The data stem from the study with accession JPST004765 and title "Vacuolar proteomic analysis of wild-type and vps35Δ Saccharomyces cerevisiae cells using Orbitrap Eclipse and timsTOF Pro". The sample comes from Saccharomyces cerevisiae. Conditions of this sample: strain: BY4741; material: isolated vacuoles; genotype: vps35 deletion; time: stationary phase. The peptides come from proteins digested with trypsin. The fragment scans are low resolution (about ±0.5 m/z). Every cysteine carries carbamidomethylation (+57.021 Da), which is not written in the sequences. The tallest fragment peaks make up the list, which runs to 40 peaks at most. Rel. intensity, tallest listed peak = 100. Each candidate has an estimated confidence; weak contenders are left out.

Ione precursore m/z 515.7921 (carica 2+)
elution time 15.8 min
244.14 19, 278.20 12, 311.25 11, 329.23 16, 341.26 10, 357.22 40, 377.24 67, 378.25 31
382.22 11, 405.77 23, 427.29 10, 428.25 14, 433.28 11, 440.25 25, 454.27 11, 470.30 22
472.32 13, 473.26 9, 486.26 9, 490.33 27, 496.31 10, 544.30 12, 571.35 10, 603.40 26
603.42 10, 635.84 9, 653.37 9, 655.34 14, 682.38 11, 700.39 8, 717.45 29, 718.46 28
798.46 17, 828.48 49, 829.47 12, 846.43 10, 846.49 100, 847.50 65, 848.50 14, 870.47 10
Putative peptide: ALENILTEK
Estimated probability: 99%
Modified residues: none; Precursor error: -0.9 ppm; Intensity explained: 41%; Bond coverage: 5 of 8; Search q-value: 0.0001; Observed mass: 1029.570 Da
Peak identities:
244.14 19 = unassigned, 278.20 12 = unassigned, 311.25 11 = unassigned, 329.23 16 = unassigned, 341.26 10 = unassigned, 357.22 40 = unassigned, 377.24 67 = y3, 378.25 31 = unassigned
382.22 11 = unassigned, 405.77 23 = unassigned, 427.29 10 = unassigned, 428.25 14 = b4, 433.28 11 = unassigned, 440.25 25 = unassigned, 454.27 11 = unassigned, 470.30 22 = unassigned
472.32 13 = y4-H2O, 473.26 9 = unassigned, 486.26 9 = unassigned, 490.33 27 = y4, 496.31 10 = unassigned, 544.30 12 = unassigned, 571.35 10 = unassigned, 603.40 26 = y5
603.42 10 = unassigned, 635.84 9 = unassigned, 653.37 9 = unassigned, 655.34 14 = unassigned, 682.38 11 = unassigned, 700.39 8 = y6-NH3, 717.45 29 = y6, 718.46 28 = unassigned
798.46 17 = unassigned, 828.48 49 = unassigned, 829.47 12 = unassigned, 846.43 10 = unassigned, 846.49 100 = y7, 847.50 65 = y7 M+1, 848.50 14 = unassigned, 870.47 10 = unassigned